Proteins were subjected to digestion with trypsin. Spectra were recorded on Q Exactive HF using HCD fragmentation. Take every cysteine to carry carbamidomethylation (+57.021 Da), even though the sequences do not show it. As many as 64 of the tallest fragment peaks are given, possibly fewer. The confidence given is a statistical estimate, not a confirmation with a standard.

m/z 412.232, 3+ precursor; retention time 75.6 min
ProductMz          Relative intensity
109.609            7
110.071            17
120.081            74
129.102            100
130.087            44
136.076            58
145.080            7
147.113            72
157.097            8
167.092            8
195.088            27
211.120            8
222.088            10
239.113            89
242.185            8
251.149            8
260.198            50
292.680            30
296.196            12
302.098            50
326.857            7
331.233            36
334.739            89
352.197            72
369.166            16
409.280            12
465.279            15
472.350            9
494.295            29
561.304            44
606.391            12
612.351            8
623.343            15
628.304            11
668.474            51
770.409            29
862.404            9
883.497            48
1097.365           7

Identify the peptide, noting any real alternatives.
ITHLFEYALK (almost certain, 99%)

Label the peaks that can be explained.
129.102 (y1-18), 239.113 (int TH), 120.081 (F immonium), 147.113 (y1), 352.197 (b3), 136.076 (Y immonium), 260.198 (y2), 883.497 (y7), 561.304 (y9^2), 130.087 (y1-17), 331.233 (y3), 770.409 (y6), 494.295 (y4), 110.071 (H immonium), 623.343 (y5), 465.279 (b4), 211.120 (int TH-28), 242.185 (y2-18), 612.351 (b5), 251.149 (int HL)